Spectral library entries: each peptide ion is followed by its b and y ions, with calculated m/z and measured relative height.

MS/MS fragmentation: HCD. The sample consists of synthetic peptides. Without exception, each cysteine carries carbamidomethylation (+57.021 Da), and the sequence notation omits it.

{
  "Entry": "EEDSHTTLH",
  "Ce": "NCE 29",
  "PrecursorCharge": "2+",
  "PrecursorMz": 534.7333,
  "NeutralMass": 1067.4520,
  "msms": [
  {"mz": 156.077, "I": 100, "label": "y1"},
  {"mz": 259.092, "I": 7, "label": "b2"},
  {"mz": 269.161, "I": 5, "label": "y2"},
  {"mz": 304.661, "I": 7, "label": "y5^2+"},
  {"mz": 348.177, "I": 13, "label": "y6^2+"},
  {"mz": 370.208, "I": 9, "label": "y3"},
  {"mz": 405.691, "I": 20, "label": "y7^2+"},
  {"mz": 470.212, "I": 12, "label": "y8^2+"},
  {"mz": 471.256, "I": 23, "label": "y4"},
  {"mz": 598.210, "I": 5, "label": "b5"},
  {"mz": 608.315, "I": 14, "label": "y5"},
  {"mz": 695.347, "I": 13, "label": "y6"},
  {"mz": 699.258, "I": 4, "label": "b6"},
  {"mz": 800.306, "I": 7, "label": "b7"},
  {"mz": 810.374, "I": 22, "label": "y7"},
  {"mz": 913.390, "I": 11, "label": "b8"}
]
}

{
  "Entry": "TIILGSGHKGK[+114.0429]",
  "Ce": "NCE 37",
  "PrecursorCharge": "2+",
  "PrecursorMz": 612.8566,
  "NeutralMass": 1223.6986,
  "msms": [
  {"mz": 215.139, "I": 100, "label": "b2"},
  {"mz": 261.156, "I": 6, "label": "y1"},
  {"mz": 318.177, "I": 7, "label": "y2"},
  {"mz": 328.223, "I": 22, "label": "b3"},
  {"mz": 364.196, "I": 4, "label": "y6^2+"},
  {"mz": 392.707, "I": 8, "label": "y7^2+"},
  {"mz": 446.272, "I": 42, "label": "y3"},
  {"mz": 449.249, "I": 16, "label": "y8^2+"},
  {"mz": 505.791, "I": 6, "label": "y9^2+"},
  {"mz": 583.331, "I": 12, "label": "y4"},
  {"mz": 640.353, "I": 13, "label": "y5"},
  {"mz": 727.385, "I": 21, "label": "y6"},
  {"mz": 784.406, "I": 83, "label": "y7"},
  {"mz": 897.490, "I": 51, "label": "y8"},
  {"mz": 1010.574, "I": 26, "label": "y9"}
]
}

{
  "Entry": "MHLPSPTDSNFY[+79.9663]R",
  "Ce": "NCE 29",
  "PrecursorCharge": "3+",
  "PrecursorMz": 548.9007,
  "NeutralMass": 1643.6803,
  "msms": [
  {"mz": 175.119, "I": 17, "label": "y1"},
  {"mz": 269.107, "I": 65, "label": "b2"},
  {"mz": 283.112, "I": 8, "label": "y3^2+"},
  {"mz": 332.168, "I": 7, "label": "b6^2+"},
  {"mz": 382.191, "I": 91, "label": "b3"},
  {"mz": 382.692, "I": 15, "label": "b7^2+"},
  {"mz": 418.149, "I": 55, "label": "y2"},
  {"mz": 540.213, "I": 15, "label": "y8^2+"},
  {"mz": 565.217, "I": 100, "label": "y3"},
  {"mz": 566.276, "I": 76, "label": "b5"},
  {"mz": 679.260, "I": 58, "label": "y4"},
  {"mz": 764.376, "I": 7, "label": "b7"},
  {"mz": 766.292, "I": 65, "label": "y5"},
  {"mz": 879.403, "I": 15, "label": "b8"},
  {"mz": 881.319, "I": 69, "label": "y6"},
  {"mz": 982.367, "I": 12, "label": "y7"}
]
}

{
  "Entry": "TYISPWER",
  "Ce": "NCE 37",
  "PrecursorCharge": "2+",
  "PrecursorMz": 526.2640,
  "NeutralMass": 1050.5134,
  "msms": [
  {"mz": 175.119, "I": 33, "label": "y1"},
  {"mz": 265.118, "I": 40, "label": "b2"},
  {"mz": 294.150, "I": 12, "label": "y4^2+"},
  {"mz": 304.162, "I": 5, "label": "y2"},
  {"mz": 378.202, "I": 2, "label": "b3"},
  {"mz": 490.241, "I": 7, "label": "y3"},
  {"mz": 587.294, "I": 42, "label": "y4"},
  {"mz": 674.326, "I": 83, "label": "y5"},
  {"mz": 787.410, "I": 100, "label": "y6"},
  {"mz": 950.473, "I": 5, "label": "y7"}
]
}

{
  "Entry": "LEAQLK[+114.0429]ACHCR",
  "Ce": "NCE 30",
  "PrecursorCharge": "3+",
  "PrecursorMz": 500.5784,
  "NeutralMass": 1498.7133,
  "msms": [
  {"mz": 175.119, "I": 4, "label": "y1"},
  {"mz": 243.134, "I": 31, "label": "b2"},
  {"mz": 314.171, "I": 4, "label": "b3"},
  {"mz": 316.623, "I": 1, "label": "y4^2+"},
  {"mz": 335.150, "I": 10, "label": "y2"},
  {"mz": 352.142, "I": 3, "label": "y5^2+"},
  {"mz": 442.230, "I": 2, "label": "b4"},
  {"mz": 472.209, "I": 9, "label": "y3"},
  {"mz": 473.211, "I": 20, "label": "y6^2+"},
  {"mz": 529.753, "I": 33, "label": "y7^2+"},
  {"mz": 593.782, "I": 11, "label": "y8^2+"},
  {"mz": 629.301, "I": 100, "label": "y9^2+"},
  {"mz": 632.239, "I": 16, "label": "y4"},
  {"mz": 693.822, "I": 41, "label": "y10^2+"},
  {"mz": 703.276, "I": 33, "label": "y5"},
  {"mz": 945.414, "I": 15, "label": "y6"},
  {"mz": 1058.498, "I": 11, "label": "y7"}
]
}

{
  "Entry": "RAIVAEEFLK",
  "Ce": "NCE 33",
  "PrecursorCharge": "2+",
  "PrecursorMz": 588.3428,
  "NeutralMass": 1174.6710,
  "msms": [
  {"mz": 147.113, "I": 41, "label": "y1"},
  {"mz": 260.197, "I": 25, "label": "y2"},
  {"mz": 320.692, "I": 4, "label": "b6^2+"},
  {"mz": 341.230, "I": 2, "label": "b3"},
  {"mz": 385.214, "I": 5, "label": "b7^2+"},
  {"mz": 407.265, "I": 12, "label": "y3"},
  {"mz": 440.298, "I": 7, "label": "b4"},
  {"mz": 458.748, "I": 1, "label": "b8^2+"},
  {"mz": 511.335, "I": 11, "label": "b5"},
  {"mz": 536.308, "I": 6, "label": "y4"},
  {"mz": 640.378, "I": 34, "label": "b6"},
  {"mz": 665.350, "I": 2, "label": "y5"},
  {"mz": 736.388, "I": 3, "label": "y6"},
  {"mz": 769.420, "I": 100, "label": "b7"},
  {"mz": 835.456, "I": 2, "label": "y7"},
  {"mz": 916.489, "I": 72, "label": "b8"},
  {"mz": 948.540, "I": 2, "label": "y8"},
  {"mz": 1019.577, "I": 3, "label": "y9"},
  {"mz": 1029.573, "I": 29, "label": "b9"}
]
}

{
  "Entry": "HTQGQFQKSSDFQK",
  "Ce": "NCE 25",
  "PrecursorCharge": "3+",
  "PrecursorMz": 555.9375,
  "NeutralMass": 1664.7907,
  "msms": [
  {"mz": 147.113, "I": 33, "label": "y1"},
  {"mz": 239.114, "I": 33, "label": "b2"},
  {"mz": 422.240, "I": 33, "label": "y3"},
  {"mz": 552.253, "I": 33, "label": "b5"},
  {"mz": 622.786, "I": 83, "label": "b11^2+"},
  {"mz": 699.321, "I": 17, "label": "b6"},
  {"mz": 711.331, "I": 67, "label": "y6"},
  {"mz": 714.349, "I": 50, "label": "y12^2+"},
  {"mz": 760.350, "I": 33, "label": "b13^2+"},
  {"mz": 764.873, "I": 100, "label": "y13^2+"},
  {"mz": 827.379, "I": 33, "label": "b7"},
  {"mz": 839.426, "I": 33, "label": "y7"}
]
}